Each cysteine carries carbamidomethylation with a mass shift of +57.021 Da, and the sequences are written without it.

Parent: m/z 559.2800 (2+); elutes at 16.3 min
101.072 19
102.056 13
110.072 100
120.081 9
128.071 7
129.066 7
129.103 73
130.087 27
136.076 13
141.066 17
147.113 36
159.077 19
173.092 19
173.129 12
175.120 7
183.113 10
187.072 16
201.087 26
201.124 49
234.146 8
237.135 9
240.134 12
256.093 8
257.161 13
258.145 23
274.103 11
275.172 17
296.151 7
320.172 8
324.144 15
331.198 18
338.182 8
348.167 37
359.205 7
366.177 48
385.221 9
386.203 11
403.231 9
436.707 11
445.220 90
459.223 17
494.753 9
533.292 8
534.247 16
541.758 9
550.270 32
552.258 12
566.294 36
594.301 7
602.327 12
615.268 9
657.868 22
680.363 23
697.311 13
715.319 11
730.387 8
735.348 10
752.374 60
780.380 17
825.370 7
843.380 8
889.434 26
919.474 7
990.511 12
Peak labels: Q immonium = 101.07 | a1 = 102.06 | H immonium = 110.07 | y1-H2O = 129.10 | y1-NH3 = 130.09 | Y immonium = 136.08 | y1 = 147.11 | a2 = 201.12 | int VH = 237.14 | y2-H2O = 257.16 | y2-NH3 = 258.15 | y2 = 275.17 | int HW-CO = 296.15 | int HW = 324.14 | a3 = 338.18 | b3-H2O = 348.17 | b3 = 366.18 | y3-H2O = 385.22 | y3-NH3 = 386.20 | y3 = 403.23 | y6-NH3++ = 436.71 | y6++ = 445.22 | y7++ = 494.75 | b4-H2O = 534.25 | prec-H2O++ = 550.27 | b4 = 552.26 | y4 = 566.29 | int HWYQ = 615.27 | b5-H2O = 697.31 | b5 = 715.32 | y5-NH3 = 735.35 | y5 = 752.37 | b6-H2O = 825.37 | b6 = 843.38 | y6 = 889.43
Hits:
1. (+42.01)-SVHWYQQK (0.90)
PTMs: acetylation on the N-terminus
Formula: C52H72N14O14
Calculated mass: 1116.5352 Da
Bonds covered: 7 of 7
Protein: Immunoglobulin lambda variable 3-21 (IGLV3-21, P80748)
Residues: 50-57
Protein's organism: Homo sapiens
Measured neutral mass: 1116.545 Da
Stretches of unproven order: none

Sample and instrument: Source species: Homo sapiens. Conditions of this sample: material: blood plasma; clinical group: obesity; extract: undepleted plasma digest. Cleaved with trypsin. These are HCD spectra.